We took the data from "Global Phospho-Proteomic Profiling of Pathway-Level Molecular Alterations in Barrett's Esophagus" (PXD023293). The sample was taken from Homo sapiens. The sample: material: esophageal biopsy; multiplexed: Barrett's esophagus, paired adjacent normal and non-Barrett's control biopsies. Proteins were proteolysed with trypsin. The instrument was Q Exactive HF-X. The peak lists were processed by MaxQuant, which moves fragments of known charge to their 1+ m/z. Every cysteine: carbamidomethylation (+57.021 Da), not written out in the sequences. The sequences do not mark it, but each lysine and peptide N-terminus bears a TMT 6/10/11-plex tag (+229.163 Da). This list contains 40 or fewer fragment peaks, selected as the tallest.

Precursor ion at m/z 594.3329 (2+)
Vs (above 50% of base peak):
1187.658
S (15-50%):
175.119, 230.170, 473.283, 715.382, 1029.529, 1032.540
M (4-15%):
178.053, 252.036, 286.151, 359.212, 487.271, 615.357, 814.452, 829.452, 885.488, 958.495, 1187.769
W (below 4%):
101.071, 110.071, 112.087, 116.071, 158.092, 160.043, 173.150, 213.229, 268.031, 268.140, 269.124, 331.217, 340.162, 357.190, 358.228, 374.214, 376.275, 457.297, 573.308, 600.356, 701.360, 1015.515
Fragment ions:
175.12,y1+ +R
374.21,y3+ +AQ
473.28,y4+ +V
829.45,y7+ +QLD
359.21,b1+ +E
487.27,b2+ +Q
600.36,b3+ +L
715.38,b4+ +D
814.45,b5+ +V
885.49,b6+ +A
158.09,y1-NH3+
286.15,y2-NH3+
357.19,y3-NH3+
331.22,a1+
1187.66,parent+
101.07,Imm-Q
112.09,Imm-R-NH3
230.17,intact tag
Potential peptides:
* EQLDVAQR | 99%
Matched intensity: 70%
Bonds covered: 7 of 7
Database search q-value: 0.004
From protein: Pleckstrin homology-like domain family B member 3 (PHLDB3, Q6NSJ2)
Position in protein: 224-231
Precursor neutral mass: 1186.651 Da
Residues the ladder does not order: none